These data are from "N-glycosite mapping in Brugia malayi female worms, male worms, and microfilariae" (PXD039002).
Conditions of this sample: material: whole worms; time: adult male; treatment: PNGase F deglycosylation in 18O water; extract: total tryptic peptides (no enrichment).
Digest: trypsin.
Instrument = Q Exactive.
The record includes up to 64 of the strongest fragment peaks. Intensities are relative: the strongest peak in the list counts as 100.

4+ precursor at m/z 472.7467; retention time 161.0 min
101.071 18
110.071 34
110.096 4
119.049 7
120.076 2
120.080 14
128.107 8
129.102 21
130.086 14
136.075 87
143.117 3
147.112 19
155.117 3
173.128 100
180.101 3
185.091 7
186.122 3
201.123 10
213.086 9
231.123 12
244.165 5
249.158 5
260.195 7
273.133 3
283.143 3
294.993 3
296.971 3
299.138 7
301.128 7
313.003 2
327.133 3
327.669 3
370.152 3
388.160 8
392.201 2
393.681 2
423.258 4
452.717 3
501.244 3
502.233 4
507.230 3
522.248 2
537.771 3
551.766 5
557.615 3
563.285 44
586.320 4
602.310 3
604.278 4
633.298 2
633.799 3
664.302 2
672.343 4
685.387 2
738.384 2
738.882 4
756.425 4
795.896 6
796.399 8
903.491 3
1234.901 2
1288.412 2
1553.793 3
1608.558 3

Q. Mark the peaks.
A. y(1) 147.112, y(2) 260.195, y(3) 423.258, y(4) 586.320, y(5) 685.387, y(6) 756.425, y(7) 903.491, y(9)^2 602.310, y(12)^2 738.384, y(13)^2 795.896, y(14)^3 563.285, b(2) 201.123, y(1)-18 129.102, y(1)-17 130.086, a(2) 173.128, internal-PD-28 185.091, internal-GK 186.122, internal-PD 213.086, internal-HY-28 273.133, internal-YY-28 299.138, internal-HY 301.128, internal-YY 327.133, imm. H 110.071, imm. F 120.080, imm. Y 136.075, y(13)^2+i 796.399

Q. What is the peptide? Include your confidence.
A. TVPDSGKHYFAVYYIK
Match confidence: secure
Next best: none close

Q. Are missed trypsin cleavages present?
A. Uncut after K7; total 1.

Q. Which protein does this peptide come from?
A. Major sperm protein (Bm7458, A0A1I9GD48), residues 78 to 93 (other genes whose proteins hold it: 1).

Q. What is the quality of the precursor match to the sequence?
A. The error is +0.5 ppm relative to the theoretical m/z of 472.7464.

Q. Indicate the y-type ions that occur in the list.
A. y1, y2, y3, y4, y5, y6, y7, y9, y12, y13 and y14.